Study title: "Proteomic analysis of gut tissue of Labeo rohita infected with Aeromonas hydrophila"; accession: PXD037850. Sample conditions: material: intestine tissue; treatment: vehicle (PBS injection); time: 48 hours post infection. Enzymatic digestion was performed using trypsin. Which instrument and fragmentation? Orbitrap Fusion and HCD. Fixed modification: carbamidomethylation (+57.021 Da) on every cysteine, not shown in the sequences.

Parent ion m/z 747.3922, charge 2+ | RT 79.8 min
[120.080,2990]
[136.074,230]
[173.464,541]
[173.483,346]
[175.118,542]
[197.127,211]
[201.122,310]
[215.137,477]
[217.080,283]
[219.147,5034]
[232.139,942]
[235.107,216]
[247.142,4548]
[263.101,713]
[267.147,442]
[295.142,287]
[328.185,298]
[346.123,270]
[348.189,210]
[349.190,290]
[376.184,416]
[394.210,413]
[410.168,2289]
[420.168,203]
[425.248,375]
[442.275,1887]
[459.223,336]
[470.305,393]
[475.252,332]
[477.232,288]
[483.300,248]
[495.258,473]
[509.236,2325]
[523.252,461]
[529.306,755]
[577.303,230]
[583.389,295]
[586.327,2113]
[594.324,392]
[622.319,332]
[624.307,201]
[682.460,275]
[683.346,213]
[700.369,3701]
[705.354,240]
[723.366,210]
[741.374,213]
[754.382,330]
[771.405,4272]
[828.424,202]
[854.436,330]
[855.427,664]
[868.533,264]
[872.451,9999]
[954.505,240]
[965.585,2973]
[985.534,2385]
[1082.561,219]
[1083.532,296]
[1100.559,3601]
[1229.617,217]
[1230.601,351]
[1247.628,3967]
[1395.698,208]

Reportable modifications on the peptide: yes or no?
No.

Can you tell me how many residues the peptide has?
It has 14 residues.

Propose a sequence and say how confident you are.
- VFFDITANGSPIGR	0.99

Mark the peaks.
120.08 imm F | 175.12 y1 | 197.13 int(IT-H2O) | 215.14 int(IT) | 219.15 a2 | 232.14 y2 | 235.11 int(FD-CO) | 247.14 b2 | 263.10 int(FD) | 267.15 int(FF-CO) | 295.14 int(FF) | 376.18 int(FDI) | 394.21 b3 | 410.17 int(FFD) | 425.25 y4-NH3 | 442.28 y4 | 477.23 int(FDIT) | 509.24 b4 | 523.25 int(FFDI) | 529.31 y5 | 586.33 y6 | 594.32 a5 | 622.32 b5 | 683.35 y7-NH3 | 700.37 y7 | 705.35 b6-H2O | 723.37 b6 | 754.38 y8-NH3 | 771.41 y8 | 854.44 y9-H2O | 855.43 y9-NH3 | 872.45 y9 | 985.53 y10 | 1082.56 y11-H2O | 1083.53 y11-NH3 | 1100.56 y11 | 1229.62 y12-H2O | 1230.60 y12-NH3 | 1247.63 y12

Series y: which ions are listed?
y1, y2, y4, y5, y6, y7, y8, y9, y10, y11 and y12.

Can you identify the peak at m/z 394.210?
You are looking at b3 at m/z 394.210, which corresponds to the first 3 residues (VFF), charge 1+.

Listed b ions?
b2, b3, b4, b5 and b6.